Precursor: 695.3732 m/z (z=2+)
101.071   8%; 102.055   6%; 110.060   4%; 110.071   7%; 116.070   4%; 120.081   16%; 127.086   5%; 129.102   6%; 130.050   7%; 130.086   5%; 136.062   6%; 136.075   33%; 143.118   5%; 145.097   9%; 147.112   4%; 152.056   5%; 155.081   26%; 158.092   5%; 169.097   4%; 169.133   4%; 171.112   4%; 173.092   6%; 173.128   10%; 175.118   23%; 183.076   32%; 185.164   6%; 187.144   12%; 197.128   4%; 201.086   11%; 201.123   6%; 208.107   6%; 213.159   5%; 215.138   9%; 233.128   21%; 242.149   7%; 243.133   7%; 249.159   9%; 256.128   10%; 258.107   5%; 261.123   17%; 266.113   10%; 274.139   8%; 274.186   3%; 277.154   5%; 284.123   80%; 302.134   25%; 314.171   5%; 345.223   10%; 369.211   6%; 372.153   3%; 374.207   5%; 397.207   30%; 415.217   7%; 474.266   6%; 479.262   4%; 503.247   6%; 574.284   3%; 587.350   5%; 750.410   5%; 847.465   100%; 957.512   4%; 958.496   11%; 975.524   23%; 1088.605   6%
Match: [Acetyl]-SATLQPYLEAVR (prob. 99%)
Modifications: acetylation on the N-terminus
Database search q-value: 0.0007
From protein: Actin-related protein 2/3 complex subunit 4 (Bma-arx-6, A0A5S6PHW0)
Position in protein: 2-13
Neutral mass: 1388.732 Da
Matched peaks:
101.071   8% (immonium Q); 102.055   6% (a1); 110.060   4% (?); 110.071   7% (?); 116.070   4% (?); 120.081   16% (?); 127.086   5% (?); 129.102   6% (?); 130.050   7% (b1); 130.086   5% (?); 136.062   6% (?); 136.075   33% (immonium Y); 143.118   5% (int AV-CO); 145.097   9% (?); 147.112   4% (?); 152.056   5% (?); 155.081   26% (?); 158.092   5% (y1-NH3); 169.097   4% (?); 169.133   4% (?); 171.112   4% (int AV); 173.092   6% (a2); 173.128   10% (?); 175.118   23% (y1); 183.076   32% (b2-H2O); 185.164   6% (?); 187.144   12% (int TL-CO); 197.128   4% (int TL-H2O); 201.086   11% (b2); 201.123   6% (?); 208.107   6% (?); 213.159   5% (?); 215.138   9% (int TL); 233.128   21% (int PY-CO); 242.149   7% (int LQ); 243.133   7% (int LE); 249.159   9% (int YL-CO); 256.128   10% (?); 258.107   5% (?); 261.123   17% (int PY); 266.113   10% (?); 274.139   8% (a3); 274.186   3% (y2); 277.154   5% (int YL); 284.123   80% (b3-H2O); 302.134   25% (b3); 314.171   5% (int LEA); 345.223   10% (y3); 369.211   6% (?); 372.153   3% (?); 374.207   5% (int PYL); 397.207   30% (b4-H2O); 415.217   7% (b4); 474.266   6% (y4); 479.262   4% (y8-H2O^2+); 503.247   6% (int PYLE); 574.284   3% (int PYLEA); 587.350   5% (y5); 750.410   5% (y6); 847.465   100% (y7); 957.512   4% (y8-H2O); 958.496   11% (y8-NH3); 975.524   23% (y8); 1088.605   6% (y9)

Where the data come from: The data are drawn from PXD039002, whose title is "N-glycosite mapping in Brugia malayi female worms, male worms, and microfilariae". This one is from Brugia malayi. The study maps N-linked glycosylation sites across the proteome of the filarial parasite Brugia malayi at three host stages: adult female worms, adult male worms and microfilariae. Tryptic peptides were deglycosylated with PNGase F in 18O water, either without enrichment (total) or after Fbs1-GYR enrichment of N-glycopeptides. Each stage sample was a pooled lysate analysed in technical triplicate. Sample conditions: material: microfilariae; time: microfilariae; treatment: PNGase F deglycosylation in 18O water; extract: total tryptic peptides (no enrichment). Digestion enzyme: trypsin. Fragmentation was carried out by HCD, with Q Exactive as the instrument.